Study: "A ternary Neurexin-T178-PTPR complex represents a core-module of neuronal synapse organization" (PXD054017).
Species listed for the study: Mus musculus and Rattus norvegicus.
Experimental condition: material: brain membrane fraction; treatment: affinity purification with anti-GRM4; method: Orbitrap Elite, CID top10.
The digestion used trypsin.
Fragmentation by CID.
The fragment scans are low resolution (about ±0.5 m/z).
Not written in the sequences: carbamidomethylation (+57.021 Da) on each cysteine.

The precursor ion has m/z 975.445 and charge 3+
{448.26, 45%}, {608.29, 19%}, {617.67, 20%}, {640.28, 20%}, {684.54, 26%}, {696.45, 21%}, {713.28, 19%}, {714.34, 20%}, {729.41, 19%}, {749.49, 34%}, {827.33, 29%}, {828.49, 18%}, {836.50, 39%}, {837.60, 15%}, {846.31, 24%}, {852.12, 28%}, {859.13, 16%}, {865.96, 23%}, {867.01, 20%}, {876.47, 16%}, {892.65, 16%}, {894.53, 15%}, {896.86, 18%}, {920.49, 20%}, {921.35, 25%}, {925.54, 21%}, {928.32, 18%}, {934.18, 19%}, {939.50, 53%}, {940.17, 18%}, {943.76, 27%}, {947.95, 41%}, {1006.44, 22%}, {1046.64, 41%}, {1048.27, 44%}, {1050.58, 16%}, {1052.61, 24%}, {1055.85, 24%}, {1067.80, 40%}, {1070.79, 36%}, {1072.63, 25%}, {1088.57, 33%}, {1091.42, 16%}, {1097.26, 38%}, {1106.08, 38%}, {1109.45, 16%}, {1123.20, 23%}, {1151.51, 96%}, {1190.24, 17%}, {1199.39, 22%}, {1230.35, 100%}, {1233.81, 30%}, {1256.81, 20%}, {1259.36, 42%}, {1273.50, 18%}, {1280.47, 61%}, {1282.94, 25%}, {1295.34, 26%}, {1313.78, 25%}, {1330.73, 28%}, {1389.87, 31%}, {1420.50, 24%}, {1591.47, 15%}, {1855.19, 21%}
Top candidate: [+27.9949]-DGVLDSVTDQDSKDSTYSM[+15.9949]SSTLSLTK (outside chance, 30%); DGVLDS[+27.9949]VTDQDSKDSTYSM[+15.9949]SSTLSLTK (outside chance, 25%)
Measured neutral mass: 2923.313 Da
Identified fragments (top candidate): 448.26 -> y4, 696.45 -> b7-H2O, 714.34 -> b7, 749.49 -> y7, 836.50 -> y8, 837.60 -> y8 isotope, 846.31 -> b16++, 876.47 -> y16++, 934.18 -> y17++, 1046.64 -> y19-H2O++, 1052.61 -> y10-H2O, 1055.85 -> y19++, 1070.79 -> y10, 1088.57 -> b20++, 1106.08 -> y20++, 1123.20 -> b21-H2O++, 1190.24 -> y22-H2O++, 1199.39 -> y22++, 1230.35 -> b23-H2O++, 1233.81 -> y11, 1256.81 -> y23++, 1282.94 -> b24++, 1389.87 -> b26++